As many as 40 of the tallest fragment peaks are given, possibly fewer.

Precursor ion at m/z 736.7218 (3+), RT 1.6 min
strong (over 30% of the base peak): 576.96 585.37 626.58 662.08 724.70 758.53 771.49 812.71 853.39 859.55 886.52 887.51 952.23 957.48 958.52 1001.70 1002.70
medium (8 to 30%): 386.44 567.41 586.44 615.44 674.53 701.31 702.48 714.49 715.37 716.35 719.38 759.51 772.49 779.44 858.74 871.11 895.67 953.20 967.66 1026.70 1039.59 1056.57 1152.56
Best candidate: IADATLPLDELVADPVEAVEK - 90%
Monoisotopic mass: 2207.1573 Da
Mass error: -6.2 ppm
Bond coverage: 7 of 20
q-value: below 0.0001
Order not shown by the fragments: I1-L6, P7-E10, V16-K21
Ions assigned: 674.53 = y6, 771.49 = y7, 386.44 = y7^2+, 886.52 = y8, 957.48 = y9, 1056.57 = y10, 812.71 = y15^2+, 1039.59 = b10, 1152.56 = b11, 576.96 = b11^2+, 626.58 = b12^2+, 662.08 = b13^2+, 719.38 = b14^2+, 567.41 = b6-18, 585.37 = b6 or y11^2+, 772.49 = y7 isotope, 887.51 = y8 isotope, 958.52 = y9 isotope

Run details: Digestion protease: trypsin. These spectra were measured on LTQ Orbitrap Velos. Fragment tolerance: 0.5 m/z.